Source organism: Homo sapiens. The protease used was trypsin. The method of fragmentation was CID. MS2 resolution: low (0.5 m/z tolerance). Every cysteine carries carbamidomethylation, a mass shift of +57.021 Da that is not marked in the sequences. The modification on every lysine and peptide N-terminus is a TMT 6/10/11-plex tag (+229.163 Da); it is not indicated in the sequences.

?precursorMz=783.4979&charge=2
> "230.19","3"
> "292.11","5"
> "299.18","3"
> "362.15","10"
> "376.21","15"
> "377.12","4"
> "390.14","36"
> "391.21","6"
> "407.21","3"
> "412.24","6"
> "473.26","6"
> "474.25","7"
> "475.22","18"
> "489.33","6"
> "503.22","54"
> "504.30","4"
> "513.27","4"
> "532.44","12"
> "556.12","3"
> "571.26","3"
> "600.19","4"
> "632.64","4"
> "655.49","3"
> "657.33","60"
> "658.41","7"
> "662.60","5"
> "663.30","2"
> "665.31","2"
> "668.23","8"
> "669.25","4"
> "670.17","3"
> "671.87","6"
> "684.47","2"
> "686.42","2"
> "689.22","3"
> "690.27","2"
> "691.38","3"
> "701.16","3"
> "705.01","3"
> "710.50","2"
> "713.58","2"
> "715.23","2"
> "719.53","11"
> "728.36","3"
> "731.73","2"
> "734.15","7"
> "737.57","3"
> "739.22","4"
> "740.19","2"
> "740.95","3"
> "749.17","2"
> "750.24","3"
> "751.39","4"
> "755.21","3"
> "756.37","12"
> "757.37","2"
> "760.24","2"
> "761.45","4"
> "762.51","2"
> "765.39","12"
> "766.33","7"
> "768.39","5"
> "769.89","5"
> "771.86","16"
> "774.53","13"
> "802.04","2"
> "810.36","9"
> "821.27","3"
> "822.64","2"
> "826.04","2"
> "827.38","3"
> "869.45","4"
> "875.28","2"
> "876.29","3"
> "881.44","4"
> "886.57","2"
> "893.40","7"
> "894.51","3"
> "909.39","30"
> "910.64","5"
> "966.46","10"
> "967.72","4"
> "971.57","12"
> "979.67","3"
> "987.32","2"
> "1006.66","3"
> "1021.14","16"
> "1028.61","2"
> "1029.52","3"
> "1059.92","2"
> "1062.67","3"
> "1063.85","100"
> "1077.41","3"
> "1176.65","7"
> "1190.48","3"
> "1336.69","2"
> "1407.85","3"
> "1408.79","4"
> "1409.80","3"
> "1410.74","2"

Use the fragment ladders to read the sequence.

Since the precursor at m/z 783.4979 has charge 2+, its neutral mass is 1564.981 Da.

y ladder from the C-terminus, baseline water + proton = 19.018:
y1 376.21: +357.19 = K(+229.16)
y2 489.33: +113.12 = L/I
y4 657.33: +168.00 = a gap that fits A + P (order open)
y5 756.37: +99.04 = V
y6 869.45: +113.08 = L/I
y7 966.46: +97.01 = P
y9 1176.65: +210.19 = a gap that fits L/I + P (order open)
From the final y ion to the full peptide (MH+): 389.34 = C(+57.02) with the terminal +229.16

Reading from the N-terminal end, the b series starts at a proton (1.007):
b1 390.14: +389.13 = C(+57.02) with the terminal +229.16
b2 503.22: +113.08 = L/I
b3 600.19: +96.97 = P
b5 810.36: +210.17 = a gap that fits L/I + P (order open)
b6 909.39: +99.03 = V

Together the steps give CLPPLV[gap 168.00]LK, with each open stretch written as its mass. L = Leu or Ile.

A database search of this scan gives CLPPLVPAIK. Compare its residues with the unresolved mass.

The gap of 168.00 is PA, calculated 168.090.
Whole peptide: calculated 1564.978 Da, measured 1564.981.

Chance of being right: 99%
Peak identities: 376.21 -> y1 | 489.33 -> y2 | 657.33 -> y4 | 756.37 -> y5 | 869.45 -> y6 | 966.46 -> y7 | 532.44 -> y8^2+ | 1176.65 -> y9 | 390.14 -> b1 | 503.22 -> b2 | 600.19 -> b3 | 810.36 -> b5 | 909.39 -> b6 | 362.15 -> a1 | 475.22 -> a2 | 881.44 -> a6 | 774.53 -> prec-H2O^2+ | 377.12 -> y1 M+1 | 391.21 -> b1 M+1 | 504.30 -> b2 M+1 | 658.41 -> y4 M+1 | 757.37 -> y5 M+1